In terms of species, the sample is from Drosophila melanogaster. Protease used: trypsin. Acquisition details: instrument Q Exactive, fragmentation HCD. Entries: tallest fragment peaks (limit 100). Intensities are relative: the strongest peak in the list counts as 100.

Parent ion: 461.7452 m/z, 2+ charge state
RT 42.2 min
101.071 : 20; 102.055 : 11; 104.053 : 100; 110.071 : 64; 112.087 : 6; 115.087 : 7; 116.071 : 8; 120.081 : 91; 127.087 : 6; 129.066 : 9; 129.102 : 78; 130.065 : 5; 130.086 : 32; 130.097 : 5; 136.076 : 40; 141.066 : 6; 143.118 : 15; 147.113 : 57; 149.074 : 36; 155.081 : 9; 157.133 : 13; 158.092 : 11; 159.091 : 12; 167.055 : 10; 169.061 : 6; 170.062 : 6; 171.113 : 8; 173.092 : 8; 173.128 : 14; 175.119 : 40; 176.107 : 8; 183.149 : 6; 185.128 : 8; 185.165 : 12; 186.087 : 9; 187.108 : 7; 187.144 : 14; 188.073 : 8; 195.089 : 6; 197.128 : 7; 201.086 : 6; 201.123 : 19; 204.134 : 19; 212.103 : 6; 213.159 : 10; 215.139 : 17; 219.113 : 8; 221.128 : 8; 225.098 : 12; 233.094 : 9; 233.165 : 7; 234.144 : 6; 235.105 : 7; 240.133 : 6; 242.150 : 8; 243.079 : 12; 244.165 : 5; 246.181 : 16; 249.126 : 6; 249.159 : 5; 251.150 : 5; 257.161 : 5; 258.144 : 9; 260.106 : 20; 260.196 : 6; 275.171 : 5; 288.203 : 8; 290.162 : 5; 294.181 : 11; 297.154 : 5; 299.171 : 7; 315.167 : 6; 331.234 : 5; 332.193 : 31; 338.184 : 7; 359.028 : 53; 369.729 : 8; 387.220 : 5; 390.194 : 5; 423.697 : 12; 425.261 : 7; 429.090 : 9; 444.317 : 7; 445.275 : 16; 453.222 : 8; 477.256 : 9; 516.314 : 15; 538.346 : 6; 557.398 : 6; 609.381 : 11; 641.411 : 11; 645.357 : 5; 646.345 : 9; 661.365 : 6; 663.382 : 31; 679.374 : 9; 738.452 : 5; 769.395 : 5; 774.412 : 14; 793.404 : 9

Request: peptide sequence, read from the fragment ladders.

Precursor record: m/z 461.7452 | charge 2+ | neutral mass 921.476 Da.

The y ladder begins at 19.018 (water plus a proton) and is read from the C-terminus:
y1 147.113: +128.095 = K
y2 275.171: +128.058 = Q
y3 332.193: +57.022 = G
y4 445.275: +113.082 = L/I
y5 516.314: +71.039 = A
y6 663.382: +147.068 = F
Going from the last y ion to the whole peptide (MH+): 259.10 = a gap that fits C + R, or M + Q (order open)

So far the sequence reads [gap 259.10]FALGQK, with masses in place of the unread parts. I and L are not distinguished.

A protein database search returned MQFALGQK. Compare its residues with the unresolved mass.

259.10 Da is MQ, whose residues add up to 259.099.
The whole peptide comes to 921.474 Da, against 921.476 measured.

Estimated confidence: firm
Peak annotations: 101.071 imm. Q; 104.053 imm. M; 120.081 imm. F; 129.102 y1-H2O; 130.086 y1-NH3; 147.113 y1; 242.150 internal-ALG; 243.079 b2-NH3; 257.161 y2-H2O; 258.144 y2-NH3; 260.106 b2; 275.171 y2; 299.171 internal-LGQ; 315.167 y3-NH3; 332.193 y3; 445.275 y4; 516.314 y5; 663.382 y6; 774.412 y7-NH3